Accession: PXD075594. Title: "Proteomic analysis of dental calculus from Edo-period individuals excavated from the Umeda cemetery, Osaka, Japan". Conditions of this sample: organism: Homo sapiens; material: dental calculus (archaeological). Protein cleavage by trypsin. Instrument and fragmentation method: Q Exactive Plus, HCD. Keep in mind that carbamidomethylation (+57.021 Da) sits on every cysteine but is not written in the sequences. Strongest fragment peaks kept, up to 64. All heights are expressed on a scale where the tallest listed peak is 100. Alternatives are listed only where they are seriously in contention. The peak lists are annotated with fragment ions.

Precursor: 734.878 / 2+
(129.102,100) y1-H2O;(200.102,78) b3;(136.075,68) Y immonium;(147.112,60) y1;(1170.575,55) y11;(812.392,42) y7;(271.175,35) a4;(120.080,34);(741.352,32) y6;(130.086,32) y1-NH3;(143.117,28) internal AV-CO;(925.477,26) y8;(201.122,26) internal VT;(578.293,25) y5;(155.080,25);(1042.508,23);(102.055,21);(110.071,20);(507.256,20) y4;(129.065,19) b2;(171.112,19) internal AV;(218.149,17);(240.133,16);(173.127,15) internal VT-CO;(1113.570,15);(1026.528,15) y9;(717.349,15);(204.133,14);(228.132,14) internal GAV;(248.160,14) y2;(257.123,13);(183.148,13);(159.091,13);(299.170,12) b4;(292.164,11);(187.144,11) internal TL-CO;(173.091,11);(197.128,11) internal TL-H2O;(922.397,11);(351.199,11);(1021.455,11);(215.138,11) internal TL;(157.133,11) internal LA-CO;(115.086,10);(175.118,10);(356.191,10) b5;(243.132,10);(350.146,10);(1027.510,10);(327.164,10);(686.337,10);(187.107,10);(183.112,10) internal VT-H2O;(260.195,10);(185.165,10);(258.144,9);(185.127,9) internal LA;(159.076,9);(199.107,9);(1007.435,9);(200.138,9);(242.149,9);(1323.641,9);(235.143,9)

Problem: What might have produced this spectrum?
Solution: AGAVGSTLAYACVTK
Confidence: 0.99

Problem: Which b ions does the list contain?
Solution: b2, b3, b4 and b5.

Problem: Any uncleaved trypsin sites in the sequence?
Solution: Zero.

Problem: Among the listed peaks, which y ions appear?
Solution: y1, y2, y4, y5, y6, y7, y8, y9 and y11.